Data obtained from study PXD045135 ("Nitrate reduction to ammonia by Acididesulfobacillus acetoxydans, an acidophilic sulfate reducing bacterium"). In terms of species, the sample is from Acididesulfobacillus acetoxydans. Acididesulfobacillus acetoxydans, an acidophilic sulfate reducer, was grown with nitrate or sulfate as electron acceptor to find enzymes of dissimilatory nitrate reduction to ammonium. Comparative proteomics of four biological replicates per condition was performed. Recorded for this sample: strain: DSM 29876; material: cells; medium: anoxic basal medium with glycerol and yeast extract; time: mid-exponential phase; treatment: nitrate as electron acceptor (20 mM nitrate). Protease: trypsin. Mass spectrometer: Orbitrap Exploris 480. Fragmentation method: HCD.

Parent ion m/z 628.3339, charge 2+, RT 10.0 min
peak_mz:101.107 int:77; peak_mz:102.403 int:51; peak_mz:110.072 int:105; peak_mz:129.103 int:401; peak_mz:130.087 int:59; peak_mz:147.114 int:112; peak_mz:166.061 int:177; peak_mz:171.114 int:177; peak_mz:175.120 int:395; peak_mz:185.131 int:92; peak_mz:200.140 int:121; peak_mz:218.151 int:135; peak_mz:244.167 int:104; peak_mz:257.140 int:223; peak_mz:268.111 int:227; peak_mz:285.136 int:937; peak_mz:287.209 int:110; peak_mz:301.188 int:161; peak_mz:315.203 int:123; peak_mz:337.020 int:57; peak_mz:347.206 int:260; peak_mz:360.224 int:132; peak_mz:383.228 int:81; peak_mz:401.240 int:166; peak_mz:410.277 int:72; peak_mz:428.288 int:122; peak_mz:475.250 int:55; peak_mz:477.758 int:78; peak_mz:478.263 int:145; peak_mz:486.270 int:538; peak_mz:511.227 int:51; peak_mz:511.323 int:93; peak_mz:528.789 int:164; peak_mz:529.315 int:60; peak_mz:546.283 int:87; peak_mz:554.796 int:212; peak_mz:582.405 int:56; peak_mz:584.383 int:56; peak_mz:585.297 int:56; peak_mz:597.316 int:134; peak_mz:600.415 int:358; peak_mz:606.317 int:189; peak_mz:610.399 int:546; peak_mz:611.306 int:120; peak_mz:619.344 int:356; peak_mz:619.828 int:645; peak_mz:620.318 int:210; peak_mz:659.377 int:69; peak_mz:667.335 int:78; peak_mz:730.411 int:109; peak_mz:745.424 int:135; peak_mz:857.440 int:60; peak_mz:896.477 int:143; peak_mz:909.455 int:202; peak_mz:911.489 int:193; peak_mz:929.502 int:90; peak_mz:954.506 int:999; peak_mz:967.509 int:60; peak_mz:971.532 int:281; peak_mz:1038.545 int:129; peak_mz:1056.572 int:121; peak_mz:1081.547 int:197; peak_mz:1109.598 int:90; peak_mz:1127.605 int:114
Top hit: FHPERLEATR
Confidence: 0.99
Molecular formula: C55H86N18O16
Monoisotopic mass: 1254.6469 Da
Intensity explained: 39%
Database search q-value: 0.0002
Source protein: Valine--tRNA ligase (valS, A0A8S0XA20)
Protein positions: 572-581
Measured neutral mass: 1254.653 Da
Stretches of unproven order: P3-E4, L6-E7, A8-T9
Assigned peaks:
imm H	110.072
y1	175.120
a2	257.140
b2	285.136
y3	347.206
y8-NH3²⁺	477.758
y8²⁺	486.270
b4	511.227
y9-NH3²⁺	546.283
y9²⁺	554.796
b5	667.335
b7	909.455
y8-NH3	954.506
y8	971.532
b9	1081.547